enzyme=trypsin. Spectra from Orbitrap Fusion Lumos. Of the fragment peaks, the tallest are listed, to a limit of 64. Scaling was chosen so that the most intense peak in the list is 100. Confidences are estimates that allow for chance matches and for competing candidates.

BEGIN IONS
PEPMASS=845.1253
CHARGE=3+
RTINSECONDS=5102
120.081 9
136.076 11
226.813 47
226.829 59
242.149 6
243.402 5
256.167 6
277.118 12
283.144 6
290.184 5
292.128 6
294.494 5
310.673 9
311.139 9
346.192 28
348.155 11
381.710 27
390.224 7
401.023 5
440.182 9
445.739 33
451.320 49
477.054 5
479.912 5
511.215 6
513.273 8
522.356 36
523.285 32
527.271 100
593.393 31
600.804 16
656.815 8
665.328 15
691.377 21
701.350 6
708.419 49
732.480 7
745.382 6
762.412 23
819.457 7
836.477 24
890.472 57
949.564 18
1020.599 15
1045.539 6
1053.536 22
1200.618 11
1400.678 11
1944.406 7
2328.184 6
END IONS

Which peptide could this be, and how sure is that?
(tmtpro)-AM(ox)PAAQYFEAIALQDAAK(tmtpro) [secure]

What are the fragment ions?
120.081: immonium F, 136.076: immonium Y, 242.149: LQ internal, 256.167: AIA internal, 277.118: FE internal, 283.144: YF-CO internal, 292.128: QY internal, 311.139: YF internal, 348.155: FEA internal, 440.182: YFE internal, 451.320: y1, 511.215: YFEA internal, 522.356: y2, 523.285: b2, 593.393: y3, 691.377: b4, 708.419: y4, 762.412: b5, 819.457: y5-NH3, 836.477: y5, 890.472: b6, 949.564: y6, 1020.599: y7, 1053.536: b7, 1400.678: b10

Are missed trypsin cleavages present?
No site was missed.

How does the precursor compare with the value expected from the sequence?
-0.1 ppm, based on a calculated m/z of 845.1254.